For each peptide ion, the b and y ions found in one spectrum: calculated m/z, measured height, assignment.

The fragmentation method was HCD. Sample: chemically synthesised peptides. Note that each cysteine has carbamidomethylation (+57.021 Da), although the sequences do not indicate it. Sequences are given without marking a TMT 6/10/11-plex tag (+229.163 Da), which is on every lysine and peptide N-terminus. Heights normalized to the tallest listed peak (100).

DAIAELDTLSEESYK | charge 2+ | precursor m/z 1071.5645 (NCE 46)
	345.197, 100.0 [b1]
	376.276, 20.0 [y1]
	416.234, 87.0 [b2]
	529.318, 40.0 [b3]
	539.339, 7.0 [y2]
	600.355, 25.0 [b4]
	626.371, 8.0 [y3]
	729.398, 19.0 [b5]
	755.414, 2.0 [y4]
	842.482, 3.0 [b6]
	884.456, 1.0 [y5]
	957.509, 9.0 [b7]
	971.488, 2.0 [y6]
	1058.557, 1.0 [b8]

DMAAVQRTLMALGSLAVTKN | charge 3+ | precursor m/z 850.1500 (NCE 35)
	345.197, 85.7 [b1]
	476.238, 28.6 [b2]
	490.319, 28.6 [y2]
	547.275, 28.6 [b3]
	591.366, 85.7 [y3]
	618.312, 42.8 [b4]
	673.860, 28.6 [b10(2+)]
	690.435, 42.8 [y4]
	709.378, 71.4 [b11(2+)]
	717.380, 28.6 [b5]
	761.472, 57.1 [y5]
	765.920, 28.6 [b12(2+)]
	794.431, 42.8 [b13(2+)]
	837.947, 100.0 [b14(2+)]
	894.489, 42.8 [b15(2+)]
	930.008, 100.0 [b16(2+)]
	979.542, 71.4 [b17(2+)]
	1001.588, 28.6 [y17(2+)]
	1018.609, 42.8 [y8]
	1037.106, 42.8 [y18(2+)]
	1102.626, 42.8 [y19(2+)]

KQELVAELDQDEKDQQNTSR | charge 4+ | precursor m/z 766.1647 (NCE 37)
	175.119, 35.3 [y1]
	262.151, 8.8 [y2]
	294.218, 14.7 [b1(2+)]
	358.247, 11.8 [b2(2+)]
	363.199, 8.8 [y3]
	422.768, 100.0 [b3(2+)]
	477.242, 8.8 [y4]
	479.310, 88.2 [b4(2+)]
	528.845, 79.4 [b5(2+)]
	564.363, 52.9 [b6(2+)]
	587.428, 8.8 [b1]
	603.325, 17.7 [y8(2+)]
	605.300, 8.8 [y5]
	628.884, 76.5 [b7(2+)]
	667.847, 76.5 [y9(2+)]
	685.426, 17.7 [b8(2+)]
	733.359, 67.6 [y6]
	742.940, 55.9 [b9(2+)]
	777.100, 17.7 [b14(3+)]
	789.389, 44.1 [y11(2+)]
	806.969, 5.9 [b10(2+)]
	844.529, 11.8 [b3]
	846.903, 8.8 [y12(2+)]
	848.386, 17.7 [y7]
	862.472, 2.9 [b16(3+)]
	864.483, 20.6 [b11(2+)]
	903.445, 11.8 [y13(2+)]
	929.004, 2.9 [b12(2+)]
	957.613, 5.9 [b4]
	963.180, 8.8 [b19(3+)]
	967.966, 8.8 [y14(2+)]
	1003.485, 20.6 [y15(2+)]
	1053.019, 11.8 [y16(2+)]
	1056.682, 5.9 [b5]
	1109.561, 5.9 [y17(2+)]
	1334.686, 2.9 [y9]

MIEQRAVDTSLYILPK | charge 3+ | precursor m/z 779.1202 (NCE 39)
	237.168, 6.0 [y2(2+)]
	361.211, 7.0 [b1]
	376.276, 33.0 [y1]
	444.252, 5.0 [b5(2+)]
	473.328, 100.0 [y2]
	479.771, 2.0 [b6(2+)]
	529.305, 3.0 [b7(2+)]
	586.413, 19.0 [y3]
	586.818, 41.0 [b8(2+)]
	603.337, 9.0 [b3]
	637.342, 3.0 [b9(2+)]
	680.858, 14.0 [b10(2+)]
	699.497, 7.0 [y4]
	731.396, 3.0 [b4]
	737.400, 21.0 [b11(2+)]
	818.932, 30.0 [b12(2+)]
	862.560, 5.0 [y5]
	867.012, 3.0 [y13(2+)]
	875.474, 12.0 [b13(2+)]
	932.016, 5.0 [b14(2+)]
	1057.603, 3.0 [b7]
	1163.724, 2.0 [y8]
	1172.630, 3.0 [b8]
	1473.793, 1.0 [b11]

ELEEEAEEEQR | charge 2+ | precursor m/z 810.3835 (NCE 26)
	175.119, 28.0 [y1]
	303.178, 100.0 [y2]
	359.213, 43.0 [b1]
	432.220, 32.0 [y3]
	472.297, 20.0 [b2]
	561.263, 39.0 [y4]
	601.339, 32.0 [b3]
	690.305, 6.0 [y5]
	730.382, 29.0 [b4]
	761.342, 33.0 [y6]
	859.425, 45.0 [b5]
	890.385, 20.0 [y7]
	930.462, 21.0 [b6]
	1019.428, 26.0 [y8]
	1059.504, 46.0 [b7]
	1148.470, 19.0 [y9]
	1188.547, 37.0 [b8]
	1261.554, 27.0 [y10]
	1317.589, 65.0 [b9]
	1445.648, 17.0 [b10]